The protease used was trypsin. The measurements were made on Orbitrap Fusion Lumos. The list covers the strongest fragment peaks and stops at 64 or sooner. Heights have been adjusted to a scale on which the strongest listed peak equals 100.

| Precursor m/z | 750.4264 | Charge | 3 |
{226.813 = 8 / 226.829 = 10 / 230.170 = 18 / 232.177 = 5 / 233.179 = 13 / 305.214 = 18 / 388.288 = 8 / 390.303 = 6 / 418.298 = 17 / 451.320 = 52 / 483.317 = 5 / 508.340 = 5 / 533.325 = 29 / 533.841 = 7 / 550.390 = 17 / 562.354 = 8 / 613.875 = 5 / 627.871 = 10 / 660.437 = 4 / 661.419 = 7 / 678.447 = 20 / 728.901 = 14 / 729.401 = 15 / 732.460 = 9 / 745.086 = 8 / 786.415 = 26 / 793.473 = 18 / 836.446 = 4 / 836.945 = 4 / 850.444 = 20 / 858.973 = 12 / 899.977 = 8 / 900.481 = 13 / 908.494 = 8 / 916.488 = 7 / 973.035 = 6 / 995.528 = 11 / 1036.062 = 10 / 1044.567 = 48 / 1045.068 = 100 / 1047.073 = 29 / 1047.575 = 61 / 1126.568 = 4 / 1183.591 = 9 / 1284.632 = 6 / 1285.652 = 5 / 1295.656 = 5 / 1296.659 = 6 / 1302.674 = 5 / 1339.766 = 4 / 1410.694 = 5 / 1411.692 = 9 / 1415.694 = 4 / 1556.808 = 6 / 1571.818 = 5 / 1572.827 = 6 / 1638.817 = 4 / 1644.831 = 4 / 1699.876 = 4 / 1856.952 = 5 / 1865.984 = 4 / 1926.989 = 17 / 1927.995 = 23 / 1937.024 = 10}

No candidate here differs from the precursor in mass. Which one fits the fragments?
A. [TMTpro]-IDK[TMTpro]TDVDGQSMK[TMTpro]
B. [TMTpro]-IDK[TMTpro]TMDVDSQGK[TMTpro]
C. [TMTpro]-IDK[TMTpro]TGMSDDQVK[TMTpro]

It is C, [TMTpro]-IDK[TMTpro]TGMSDDQVK[TMTpro].

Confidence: 99%
Fragment ions: 451.320 y1; 533.325 b2; 786.415 b9(2+); 678.447 y3; 850.444 b10(2+); 793.473 y4; 305.214 intact tag; 418.298 b1; 550.390 y2; 729.401 b8(2+)+i; 728.901 b8(2+); 900.481 b11(2+)+i; 858.973 y10(2+); 995.528 y6; 627.871 b6(2+); 1183.591 y8; 899.977 b11(2+); 908.494 y5; 562.354 b5(2+); 661.419 y3-NH3; 916.488 y11(2+); 533.841 b4(2+); 390.303 a1; 1284.632 y9; 1572.827 b9+i; 483.317 b3(2+); 1571.818 b9; 1699.876 b10; 1126.568 y7; 660.437 y3-H2O